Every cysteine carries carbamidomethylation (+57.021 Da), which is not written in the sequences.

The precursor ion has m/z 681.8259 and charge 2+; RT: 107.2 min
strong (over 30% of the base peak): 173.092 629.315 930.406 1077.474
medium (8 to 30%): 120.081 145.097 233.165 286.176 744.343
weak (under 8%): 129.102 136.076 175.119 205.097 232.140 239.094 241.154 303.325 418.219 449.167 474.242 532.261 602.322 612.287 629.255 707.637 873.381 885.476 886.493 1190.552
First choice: TAIFGEDPNWGR [secure]
PTMs: none | Chemical formula: C61H87N17O19 | Theoretical neutral mass: 1361.6364 Da | Mass error: +0.6 ppm | Intensity explained: 87% | Residues the ladder does not order: T1-A2
Annotation: 175.119: y1 | 232.140: y2 | 418.219: y3 | 532.261: y4 | 629.315: y5 | 744.343: y6 | 873.381: y7 | 930.406: y8 | 1077.474: y9 | 1190.552: y10 | 173.092: b2 | 286.176: b3 | 612.287: y5-NH3 | 145.097: a2 | 205.097: internal FG | 449.167: internal FGED | 120.081: F immonium

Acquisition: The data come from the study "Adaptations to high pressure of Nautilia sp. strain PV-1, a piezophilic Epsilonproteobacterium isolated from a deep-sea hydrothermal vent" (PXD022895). Species of origin: Nautilia sp. PV-1. Recorded for this sample: strain: PV-1; material: cells; genome: NZ_CP026530. Proteolysis was carried out with trypsin. Which instrument? Q Exactive HF.